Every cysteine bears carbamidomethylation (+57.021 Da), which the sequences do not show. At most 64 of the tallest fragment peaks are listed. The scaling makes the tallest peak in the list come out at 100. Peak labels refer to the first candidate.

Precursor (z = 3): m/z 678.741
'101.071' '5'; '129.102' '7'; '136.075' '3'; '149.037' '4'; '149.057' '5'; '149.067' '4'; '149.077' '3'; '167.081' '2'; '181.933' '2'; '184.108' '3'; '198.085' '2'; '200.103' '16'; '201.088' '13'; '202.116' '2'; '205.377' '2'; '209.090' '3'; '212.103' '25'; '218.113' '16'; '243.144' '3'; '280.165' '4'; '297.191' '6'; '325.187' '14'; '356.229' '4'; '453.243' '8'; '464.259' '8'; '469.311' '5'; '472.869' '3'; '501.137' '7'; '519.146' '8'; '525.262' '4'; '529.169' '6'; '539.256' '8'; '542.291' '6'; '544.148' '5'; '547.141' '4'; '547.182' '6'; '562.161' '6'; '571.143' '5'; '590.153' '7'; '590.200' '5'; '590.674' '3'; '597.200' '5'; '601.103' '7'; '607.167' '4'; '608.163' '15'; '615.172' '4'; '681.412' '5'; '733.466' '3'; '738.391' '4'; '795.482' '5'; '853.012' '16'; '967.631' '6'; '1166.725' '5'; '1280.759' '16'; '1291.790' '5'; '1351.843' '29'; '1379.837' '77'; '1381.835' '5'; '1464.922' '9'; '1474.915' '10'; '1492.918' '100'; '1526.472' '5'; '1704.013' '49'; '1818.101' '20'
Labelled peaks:
immonium Q: 101.07
int PN-CO: 184.11
y2-H2O: 200.10
y2-NH3: 201.09
int PN: 212.10
y2: 218.11
b2: 243.14
int LPN: 325.19
b3: 356.23
int PNIQ: 453.24
b4: 469.31
y5-NH3: 525.26
y5: 542.29
b14-H2O 2+: 681.41
b16 2+: 795.48
b9: 967.63
b11: 1166.73
b13: 1280.76
a14: 1351.84
b14: 1379.84
a15: 1464.92
b15-H2O: 1474.92
b15: 1492.92
b17: 1704.01
Rank 1: NKLLGKVTIAQGGVLPNIQA
Probability: 0.99
Formula: C91H160N26O26
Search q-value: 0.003
Neutral mass: 2033.201 Da

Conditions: The sample analysed here came from Homo sapiens. Peptides analyzed as is, no protease digest. The mass spectrometer used for acquisition was Orbitrap Fusion Lumos.